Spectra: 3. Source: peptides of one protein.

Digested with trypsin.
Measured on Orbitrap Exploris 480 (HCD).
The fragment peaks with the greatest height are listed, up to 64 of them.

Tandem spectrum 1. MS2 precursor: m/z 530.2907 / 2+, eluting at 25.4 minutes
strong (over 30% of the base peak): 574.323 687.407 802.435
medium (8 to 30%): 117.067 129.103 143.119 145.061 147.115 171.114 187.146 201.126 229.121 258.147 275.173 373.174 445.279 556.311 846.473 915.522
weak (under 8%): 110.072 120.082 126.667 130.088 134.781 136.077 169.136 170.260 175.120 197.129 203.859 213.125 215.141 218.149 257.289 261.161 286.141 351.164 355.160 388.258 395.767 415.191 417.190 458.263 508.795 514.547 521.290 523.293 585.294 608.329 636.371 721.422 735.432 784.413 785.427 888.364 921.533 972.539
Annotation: 147.115 y1 | 218.149 y2 | 275.173 y3 | 388.258 y4 | 445.279 y5 | 574.323 y6 | 687.407 y7 | 802.435 y8 | 915.522 y9 | 458.263 y9++ | 972.539 y10 | 145.061 b2 | 258.147 b3 | 373.174 b4 | 129.103 y1-H2O | 130.088 y1-NH3 | 201.126 y2-NH3 | 556.311 y6-H2O | 355.160 b4-H2O | 117.067 a2 | 521.290 prec-H2O++ | 143.119 int GL-CO | 171.114 int GL | 229.121 int LD | 286.141 int GLD
Sequences that fit:
#1 SGLDIEGLGAK (99%)

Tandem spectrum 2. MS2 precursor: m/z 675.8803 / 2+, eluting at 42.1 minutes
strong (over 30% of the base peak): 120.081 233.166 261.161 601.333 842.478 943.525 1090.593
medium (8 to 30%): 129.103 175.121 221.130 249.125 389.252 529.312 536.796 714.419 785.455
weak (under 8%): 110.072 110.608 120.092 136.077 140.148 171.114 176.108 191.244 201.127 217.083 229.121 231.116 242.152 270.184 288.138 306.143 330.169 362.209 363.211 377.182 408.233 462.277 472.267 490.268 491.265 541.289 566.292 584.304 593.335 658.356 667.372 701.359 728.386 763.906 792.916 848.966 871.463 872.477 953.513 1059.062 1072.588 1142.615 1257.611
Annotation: 175.121 y1 | 389.252 y3 | 601.333 y5 | 714.419 y6 | 785.455 y7 | 842.478 y8 | 943.525 y9 | 472.267 y9++ | 1090.593 y10 | 261.161 b2 | 408.233 b3 | 584.304 y5-NH3 | 1072.588 y10-H2O | 536.796 y10-H2O++ | 593.335 y11-H2O++ | 491.265 b4-H2O | 233.166 a2 | 667.372 prec-NH3++ | 221.130 int FT-CO | 229.121 int DL | 242.152 int GAL | 249.125 int FT | 362.209 int LFT | 377.182 int FTGA | 120.081 imm. F
Sequences that fit:
#1 FLFTGALPDLTR (99%)
Probably co-isolated: TDIAVAVVDAAEGLGDPERK/3 at m/z 676.03, with 217.083 b2 | 330.169 b3 | 529.312 y4 | 701.359 y6 | 871.463 y8 | 1257.611 y12

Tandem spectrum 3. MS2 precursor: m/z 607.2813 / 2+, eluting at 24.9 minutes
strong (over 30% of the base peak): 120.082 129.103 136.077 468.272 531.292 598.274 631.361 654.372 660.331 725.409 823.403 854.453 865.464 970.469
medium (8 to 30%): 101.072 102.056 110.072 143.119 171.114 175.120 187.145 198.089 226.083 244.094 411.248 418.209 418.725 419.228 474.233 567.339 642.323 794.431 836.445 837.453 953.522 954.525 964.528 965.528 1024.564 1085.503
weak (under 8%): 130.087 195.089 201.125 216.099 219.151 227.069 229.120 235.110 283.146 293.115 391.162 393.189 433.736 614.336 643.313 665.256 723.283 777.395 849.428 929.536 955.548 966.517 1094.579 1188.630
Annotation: 175.120 y1 | 418.209 y3 | 531.292 y4 | 660.331 y5 | 823.403 y6 | 970.469 y7 | 1085.503 y8 | 244.094 b2 | 391.162 b3 | 642.323 y5-H2O | 643.313 y5-NH3 | 226.083 b2-H2O | 227.069 b2-NH3 | 665.256 b5-H2O | 101.072 a1 | 216.099 a2 | 598.274 prec-H2O++ | 293.115 int YE | 102.056 imm. E | 120.082 imm. F | 136.077 imm. Y
Sequences that fit:
#1 QDFYELNER (99%)
Probably co-isolated: KFLGNAYAVEASVGHVR/3 at m/z 606.66, with 411.248 y3 | 468.272 y4 | 567.339 y5 | 631.361 b6 | 654.372 y6 | 725.409 y7 | 854.453 y8 | 865.464 b8 | 953.522 y9 | 964.528 b9 | 1024.564 y10

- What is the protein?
  DNA ligase (ligA, A0A4P6HS16, Solidesulfovibrio carbinolicus).

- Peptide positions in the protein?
  QDFYELNER (191-199), SGLDIEGLGAK (462-472), FLFTGALPDLTR (619-630).

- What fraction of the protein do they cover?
  Covered: 32 of 701 residues = 5%.